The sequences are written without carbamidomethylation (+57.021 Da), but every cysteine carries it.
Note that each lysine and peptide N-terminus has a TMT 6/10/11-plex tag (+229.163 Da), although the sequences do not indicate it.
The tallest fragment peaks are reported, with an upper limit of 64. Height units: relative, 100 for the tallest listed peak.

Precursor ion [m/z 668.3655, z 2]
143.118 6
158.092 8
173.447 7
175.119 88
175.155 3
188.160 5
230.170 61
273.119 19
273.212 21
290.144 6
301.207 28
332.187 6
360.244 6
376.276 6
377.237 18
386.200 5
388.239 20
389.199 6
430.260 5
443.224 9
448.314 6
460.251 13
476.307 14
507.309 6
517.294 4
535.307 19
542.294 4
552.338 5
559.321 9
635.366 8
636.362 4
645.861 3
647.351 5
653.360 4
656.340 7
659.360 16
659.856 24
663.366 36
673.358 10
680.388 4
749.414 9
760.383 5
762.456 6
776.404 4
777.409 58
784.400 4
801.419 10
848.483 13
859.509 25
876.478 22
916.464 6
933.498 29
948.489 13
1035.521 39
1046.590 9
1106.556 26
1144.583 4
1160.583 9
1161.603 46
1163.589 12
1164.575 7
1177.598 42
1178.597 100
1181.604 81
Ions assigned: y1-17 at 158.09 | y1 at 175.12 | cleaved tag at 230.17 | y2-17 at 273.12 | a1 at 273.21 | y2 at 290.14 | b1 at 301.21 | a2 at 360.24 | y3-17 at 386.20 | b2 at 388.24 | y4-17 at 443.22 | y4 at 460.25 | a3 at 507.31 | b3-18 at 517.29 | b3 at 535.31 | y5-17 at 542.29 | y5 at 559.32 | a4 at 635.37 | y6-17 at 656.34 | parent-18^2 at 659.36 | parent-17^2 at 659.86 | b4 at 663.37 | y6 at 673.36 | a5 at 749.41 | b5-17 at 760.38 | b5 at 777.41 | y7-17 at 784.40 | y7 at 801.42 | a6 at 848.48 | b6 at 876.48 | b7-17 at 916.46 | b7 at 933.50 | y8 at 948.49 | y9 at 1035.52 | b8 at 1046.59 | b9-17 at 1144.58 | b9 at 1161.60
Best match: ASFQNVGLDR
Assignment confidence: 99%
Formula: C55[13C]4H95N16[15N]O18; Intensity explained: 62%; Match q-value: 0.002; Precursor neutral mass: 1334.716 Da; Order not fixed by the main ion series: none

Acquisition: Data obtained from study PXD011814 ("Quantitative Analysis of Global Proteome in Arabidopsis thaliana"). The biological material was derived from Arabidopsis thaliana. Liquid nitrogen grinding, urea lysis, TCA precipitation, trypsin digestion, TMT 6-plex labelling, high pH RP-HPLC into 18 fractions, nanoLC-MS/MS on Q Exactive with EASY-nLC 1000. Conditions of this sample: material: seedling. Proteolytic enzyme: trypsin. Note that the data were acquired on Q Exactive with HCD fragmentation.